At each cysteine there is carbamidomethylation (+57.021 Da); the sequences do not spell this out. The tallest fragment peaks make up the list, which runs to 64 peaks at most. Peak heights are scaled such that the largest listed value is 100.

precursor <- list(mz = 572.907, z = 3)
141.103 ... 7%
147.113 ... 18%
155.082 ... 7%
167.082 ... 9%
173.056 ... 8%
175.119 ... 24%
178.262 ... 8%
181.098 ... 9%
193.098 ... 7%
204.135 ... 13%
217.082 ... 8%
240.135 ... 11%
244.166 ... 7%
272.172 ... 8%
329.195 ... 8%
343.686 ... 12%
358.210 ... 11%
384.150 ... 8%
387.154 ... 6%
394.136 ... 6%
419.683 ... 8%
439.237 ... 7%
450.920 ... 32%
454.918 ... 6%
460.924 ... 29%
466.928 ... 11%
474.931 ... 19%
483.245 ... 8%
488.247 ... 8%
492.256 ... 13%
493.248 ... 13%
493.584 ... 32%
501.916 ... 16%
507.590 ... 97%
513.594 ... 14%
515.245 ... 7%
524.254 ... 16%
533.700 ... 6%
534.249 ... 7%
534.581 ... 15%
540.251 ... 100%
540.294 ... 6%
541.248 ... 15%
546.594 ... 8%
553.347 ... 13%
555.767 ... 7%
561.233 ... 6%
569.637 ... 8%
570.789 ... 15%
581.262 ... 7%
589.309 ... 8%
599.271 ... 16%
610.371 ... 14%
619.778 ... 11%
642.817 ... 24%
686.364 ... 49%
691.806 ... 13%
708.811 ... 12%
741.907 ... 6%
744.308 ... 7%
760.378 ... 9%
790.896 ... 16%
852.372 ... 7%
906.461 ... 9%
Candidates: none found
Neutral mass: 1715.699 Da

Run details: The study covers Saccharomyces cerevisiae and Homo sapiens. Experimental condition: extract: phosphopeptides (Fe(III)-IMAC enrichment). Note that the instrument was Orbitrap Fusion Lumos.